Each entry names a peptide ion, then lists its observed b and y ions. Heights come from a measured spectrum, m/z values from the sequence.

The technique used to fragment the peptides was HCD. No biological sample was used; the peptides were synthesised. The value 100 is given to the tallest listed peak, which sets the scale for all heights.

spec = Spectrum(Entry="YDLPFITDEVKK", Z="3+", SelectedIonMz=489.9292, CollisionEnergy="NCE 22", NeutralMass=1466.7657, mzs=[147.113,275.208,279.098,309.676,360.200,374.276,392.182,416.742,489.234,503.319,538.803,595.345,618.346,636.303,652.858,719.393,749.387,832.477,979.546,1076.599], intensities=[3.0,2.0,34.0,1.0,10.0,1.0,7.0,3.0,3.0,3.0,100.0,72.0,6.0,11.0,47.0,16.0,2.0,4.0,2.0,2.0], annotation=["y1","y2","b2","y5^2+","y6^2+","y3","b3","y7^2+","b4","y4","y9^2+","y10^2+","y5","b5","y11^2+","y6","b6","y7","y8","y9"])

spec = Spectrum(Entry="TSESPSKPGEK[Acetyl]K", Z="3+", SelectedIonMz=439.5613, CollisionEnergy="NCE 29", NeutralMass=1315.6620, mzs=[147.113,189.087,300.671,317.218,318.130,364.719,405.162,408.235,446.261,456.761,500.277,503.282,564.798,600.335,608.314,728.430,815.462,912.515,999.547], intensities=[8.0,43.0,19.0,22.0,2.0,5.0,3.0,6.0,2.0,94.0,82.0,9.0,26.0,100.0,46.0,10.0,14.0,18.0,4.0], annotation=["y1","b2","y5^2+","y2","b3","y6^2+","b4","y7^2+","y3","y8^2+","y9^2+","y4","y10^2+","y5","y11^2+","y6","y7","y8","y9"])

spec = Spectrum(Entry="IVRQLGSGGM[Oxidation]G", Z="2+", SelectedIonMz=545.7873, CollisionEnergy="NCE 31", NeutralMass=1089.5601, mzs=[213.160,223.075,280.096,337.118,369.261,424.150,434.754,481.171,497.319,508.271,610.404,667.425,754.457,811.478,868.500,878.415,977.483], intensities=[6.0,44.0,11.0,15.0,23.0,9.0,24.0,18.0,13.0,7.0,47.0,30.0,24.0,22.0,100.0,36.0,12.0], annotation=["b2","y2","y3","y4","b3","y5","b9^2+","y6","b4","b10^2+","b5","b6","b7","b8","b9","y9","y10"])

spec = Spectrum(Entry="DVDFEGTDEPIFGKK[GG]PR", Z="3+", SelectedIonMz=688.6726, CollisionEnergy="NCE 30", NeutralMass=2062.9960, mzs=[215.103,272.172,330.130,477.198,514.310,528.819,593.341,650.854,699.426,701.378,729.889,794.410,846.494,867.944,925.458,959.578,1056.631,1185.674], intensities=[31.0,10.0,39.0,5.0,9.0,32.0,15.0,14.0,28.0,11.0,74.0,50.0,29.0,28.0,100.0,5.0,48.0,6.0], annotation=["b2","y2","b3","b4","y3","y8^2+","y9^2+","y10^2+","y5","y11^2+","y12^2+","y13^2+","y6","y14^2+","y15^2+","y7","y8","y9"])

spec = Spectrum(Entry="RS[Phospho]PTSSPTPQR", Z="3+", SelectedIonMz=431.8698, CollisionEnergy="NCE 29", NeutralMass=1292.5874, mzs=[175.119,200.619,251.143,261.607,299.669,303.178,324.107,400.230,501.278,522.207,598.331,685.363,696.271,772.395], intensities=[15.0,11.0,1.0,6.0,20.0,5.0,20.0,100.0,23.0,5.0,59.0,4.0,6.0,2.0], annotation=["y1","y3^2+","y4^2+","b4^2+","y5^2+","y2","b2","y3","y4","b4","y5","y6","b6","y7"])

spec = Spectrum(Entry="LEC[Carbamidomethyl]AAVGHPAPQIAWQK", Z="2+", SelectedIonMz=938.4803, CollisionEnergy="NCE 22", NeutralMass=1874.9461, mzs=[644.307,817.417,838.388,870.483,1006.477,1038.573,1232.653], intensities=[25.0,25.0,100.0,25.0,25.0,100.0,50.0], annotation=["b6","y15^2+","b8","y7","b10","y9","y11"])

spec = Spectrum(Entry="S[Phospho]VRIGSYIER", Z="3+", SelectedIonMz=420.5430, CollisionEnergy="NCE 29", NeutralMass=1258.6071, mzs=[175.119,209.126,304.162,417.246,423.175,497.277,546.812,580.309,667.341,680.313,724.362,837.446,843.376], intensities=[30.0,7.0,69.0,100.0,6.0,30.0,7.0,30.0,10.0,6.0,9.0,3.0,4.0], annotation=["y1","y3^2+","y2","y3","b3","y8^2+","y9^2+","y4","y5","b6","y6","y7","b7"])

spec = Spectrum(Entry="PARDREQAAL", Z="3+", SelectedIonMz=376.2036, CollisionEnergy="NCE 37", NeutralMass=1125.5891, mzs=[132.102,169.097,203.139,298.667,325.198,363.188,427.217,440.225,462.736,498.254,725.369,853.427,924.465], intensities=[40.0,3.3,5.0,13.3,3.3,68.3,100.0,28.3,18.3,1.7,6.7,6.7,1.7], annotation=["y1","b2","y2","b5^2+","b3","b6^2+","b7^2+","b4","b8^2+","b9^2+","b6","b7","b8"])